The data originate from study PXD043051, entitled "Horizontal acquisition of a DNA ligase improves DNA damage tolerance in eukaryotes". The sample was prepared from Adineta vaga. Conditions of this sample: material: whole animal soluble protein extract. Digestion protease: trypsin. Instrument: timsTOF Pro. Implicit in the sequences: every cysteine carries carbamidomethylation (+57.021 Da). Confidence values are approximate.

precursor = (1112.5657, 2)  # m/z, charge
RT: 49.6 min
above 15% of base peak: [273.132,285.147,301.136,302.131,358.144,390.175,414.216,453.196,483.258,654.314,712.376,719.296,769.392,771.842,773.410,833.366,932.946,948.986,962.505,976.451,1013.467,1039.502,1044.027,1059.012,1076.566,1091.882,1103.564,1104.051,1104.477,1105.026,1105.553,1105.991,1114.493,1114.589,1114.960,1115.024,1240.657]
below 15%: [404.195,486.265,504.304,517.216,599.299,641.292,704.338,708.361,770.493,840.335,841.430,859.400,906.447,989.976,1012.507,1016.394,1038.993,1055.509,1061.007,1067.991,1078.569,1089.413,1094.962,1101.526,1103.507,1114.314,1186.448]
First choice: HYIANLGHGIYPDANIDNVK
How sure: firm
Close rivals: none found
Calculated mass: 2223.1073 Da
Precursor mass error: +4.3 ppm
Bonds covered: 12 of 19
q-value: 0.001
Measured neutral mass: 2223.117 Da
Order taken from the database: A4-N5, G9-I10, Y11-D13, A14-D17
Peak annotations:
773.410	y7
962.505	y18^2+
1044.027	y19^2+
414.216	b3
599.299	b5
712.376	b6
769.392	b7
906.447	b8
1076.566	b10
932.946	b17^2+
989.976	b18^2+
1039.502	b19^2+
273.132	a2
1103.564	parent-H2O^2+
1104.051	parent-NH3^2+